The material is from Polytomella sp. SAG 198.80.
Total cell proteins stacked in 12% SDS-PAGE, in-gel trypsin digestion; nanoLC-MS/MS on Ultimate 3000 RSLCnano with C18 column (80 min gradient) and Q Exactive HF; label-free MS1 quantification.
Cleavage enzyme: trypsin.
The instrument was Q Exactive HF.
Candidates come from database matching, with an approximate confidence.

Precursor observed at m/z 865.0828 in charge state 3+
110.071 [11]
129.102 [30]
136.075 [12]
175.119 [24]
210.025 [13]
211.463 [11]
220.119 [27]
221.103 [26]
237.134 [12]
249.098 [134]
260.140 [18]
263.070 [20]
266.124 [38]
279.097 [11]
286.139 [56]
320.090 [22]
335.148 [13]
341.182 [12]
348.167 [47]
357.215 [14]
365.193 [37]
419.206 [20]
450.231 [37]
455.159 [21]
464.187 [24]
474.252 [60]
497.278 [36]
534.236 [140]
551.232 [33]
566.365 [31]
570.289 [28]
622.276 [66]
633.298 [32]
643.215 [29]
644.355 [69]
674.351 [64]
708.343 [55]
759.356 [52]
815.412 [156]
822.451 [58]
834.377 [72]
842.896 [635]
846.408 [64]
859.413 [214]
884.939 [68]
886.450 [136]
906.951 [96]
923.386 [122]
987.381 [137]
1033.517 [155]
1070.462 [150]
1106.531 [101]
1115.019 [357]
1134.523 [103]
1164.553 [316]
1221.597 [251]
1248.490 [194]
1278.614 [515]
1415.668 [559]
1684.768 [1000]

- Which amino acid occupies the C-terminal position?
  Arginine, i.e. R.

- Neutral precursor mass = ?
  Applying (m/z − 1.00728) × 3 yields 2592.227 Da.

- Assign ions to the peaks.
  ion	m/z
y_1	175.119
y_2	335.148
y_5	644.355
y_7	815.412
y_8	886.450
y_9	1033.517
y_11	1221.597
y_12	1278.614
y_13	1415.668
y_13^2+	708.343
y_16	1684.768
y_16^2+	842.896
y_17^2+	906.951
y_21^2+	1115.019
y_22^2+	1164.553
b_2	266.124
b_3	365.193
y_16-NH3^2+	834.377
y_21-NH3^2+	1106.531
b_2-NH3	249.098
b_3-NH3	348.167
b_4-NH3	419.206
b_5-NH3	534.236
b_6-NH3	633.298
prec-NH3^3+	859.413
HV internal	237.134
MK internal	260.140
VAD internal	286.139
PGDHG internal	464.187
immonium H	110.071

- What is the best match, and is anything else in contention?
  QHVADVMKPGDHGSTFAGNPLVC[Carbamidomethyl]R (prob. 0.99)

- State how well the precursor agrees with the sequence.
  With a calculated m/z of 865.0848, the error comes to -2.3 ppm.

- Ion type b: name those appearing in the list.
  b2 and b3.

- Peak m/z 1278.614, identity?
  The annotation at m/z 1278.614 is y_12, which stands for the last 12 residues (GSTFAGNPLVCR), charge 1+.